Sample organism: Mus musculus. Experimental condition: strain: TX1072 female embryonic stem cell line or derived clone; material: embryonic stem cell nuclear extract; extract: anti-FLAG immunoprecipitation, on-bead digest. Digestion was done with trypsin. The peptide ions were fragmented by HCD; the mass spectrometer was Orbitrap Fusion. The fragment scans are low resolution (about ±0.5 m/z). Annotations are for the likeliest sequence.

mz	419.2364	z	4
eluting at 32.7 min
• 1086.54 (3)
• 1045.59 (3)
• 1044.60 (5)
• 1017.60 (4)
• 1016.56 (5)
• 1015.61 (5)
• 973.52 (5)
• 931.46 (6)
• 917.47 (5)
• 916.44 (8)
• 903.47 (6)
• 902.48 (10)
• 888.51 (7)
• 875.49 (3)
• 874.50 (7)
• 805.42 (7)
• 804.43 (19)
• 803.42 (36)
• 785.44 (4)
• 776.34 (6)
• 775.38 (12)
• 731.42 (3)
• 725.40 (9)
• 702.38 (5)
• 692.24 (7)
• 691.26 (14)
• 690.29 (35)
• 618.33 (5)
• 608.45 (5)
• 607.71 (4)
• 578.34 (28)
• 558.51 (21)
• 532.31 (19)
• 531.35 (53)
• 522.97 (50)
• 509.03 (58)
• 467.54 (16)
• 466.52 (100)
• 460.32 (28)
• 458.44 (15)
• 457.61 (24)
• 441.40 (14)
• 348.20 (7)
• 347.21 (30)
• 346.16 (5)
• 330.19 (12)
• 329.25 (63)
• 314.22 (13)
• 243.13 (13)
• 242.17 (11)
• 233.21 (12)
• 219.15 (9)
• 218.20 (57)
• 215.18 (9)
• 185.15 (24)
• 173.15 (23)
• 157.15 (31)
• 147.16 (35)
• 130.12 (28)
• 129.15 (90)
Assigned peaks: y1 = 147.16 | y2 = 218.20 | y3 = 347.21 | y4 = 460.32 | b2 = 242.17 | b8 = 931.46 | b8 2+ = 466.52 | b9 = 1044.60 | b9 2+ = 522.97 | y1-H2O = 129.15 | y3-H2O = 329.25 | y5 or b5 = 531.35 | b9 iso1 = 1045.59
Top candidate: KLTGMERDLVAIEAK 0.99
Modified residues: none; Elemental formula: C72H128N20O23S; Theoretical neutral mass: 1672.9182 Da; Precursor error: -1.0 ppm; Matched intensity: 46%; From protein: Spectrin beta chain, non-erythrocytic 1 (Sptbn1, Q62261); Position in protein: 997-1011; Organism: Mus musculus; Stretches of unproven order: K1-L2, T3-D8, V10-A11